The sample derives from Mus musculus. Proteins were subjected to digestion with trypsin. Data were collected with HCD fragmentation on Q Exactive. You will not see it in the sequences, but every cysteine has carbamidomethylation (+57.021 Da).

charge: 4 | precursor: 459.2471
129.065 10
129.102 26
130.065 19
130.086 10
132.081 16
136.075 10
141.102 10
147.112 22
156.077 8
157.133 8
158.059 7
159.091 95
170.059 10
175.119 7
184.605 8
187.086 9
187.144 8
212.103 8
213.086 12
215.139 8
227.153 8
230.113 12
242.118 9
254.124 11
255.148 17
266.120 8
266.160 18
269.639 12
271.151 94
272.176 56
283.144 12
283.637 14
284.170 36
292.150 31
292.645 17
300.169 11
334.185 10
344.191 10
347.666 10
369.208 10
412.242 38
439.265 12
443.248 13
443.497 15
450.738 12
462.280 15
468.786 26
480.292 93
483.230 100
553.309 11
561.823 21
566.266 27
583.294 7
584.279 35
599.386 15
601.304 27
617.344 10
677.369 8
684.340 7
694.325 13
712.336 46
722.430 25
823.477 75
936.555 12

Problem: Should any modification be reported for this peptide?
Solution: Yes. Modification entry: a diglycine remnant of ubiquitin on K10.

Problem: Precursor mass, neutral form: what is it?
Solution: Take the m/z, subtract 1.00728, multiply what remains by 4, and you get 1832.959 Da.

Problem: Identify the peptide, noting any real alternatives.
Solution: RNPDTQWITK(gg)PVHK
ID confidence: 0.99

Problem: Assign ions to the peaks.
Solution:
129.102  y1-H2O
130.086  y1-NH3
147.112  y1
159.091  Imm-W
184.605  b3(2+)
187.144  internal-IT-CO
212.103  internal-NP
213.086  internal-PD
215.139  internal-IT
230.113  internal-TQ
242.118  b4(2+)
254.124  b2-NH3
266.160  y2-H2O
271.151  b2
272.176  internal-WI-CO
283.637  b5-H2O(2+)
284.170  y2
292.645  b5(2+)
300.169  internal-WI
334.185  internal-PVH
344.191  internal-TK(gg)
347.666  b6-H2O(2+)
412.242  y6(2+)
439.265  internal-K(gg)PV
462.280  y4-H2O
468.786  y7(2+)
480.292  y4
483.230  b4
553.309  y8-NH3(2+)
561.823  y8(2+)
566.266  b5-H2O
584.279  b5
617.344  y9-NH3(2+)
684.340  a6
694.325  b6-H2O
712.336  b6
722.430  y5
823.477  y6
936.555  y7

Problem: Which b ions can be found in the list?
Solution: b2, b3, b4, b5 and b6.

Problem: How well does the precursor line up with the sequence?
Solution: Theory gives m/z 459.2484; the error is then -2.9 ppm.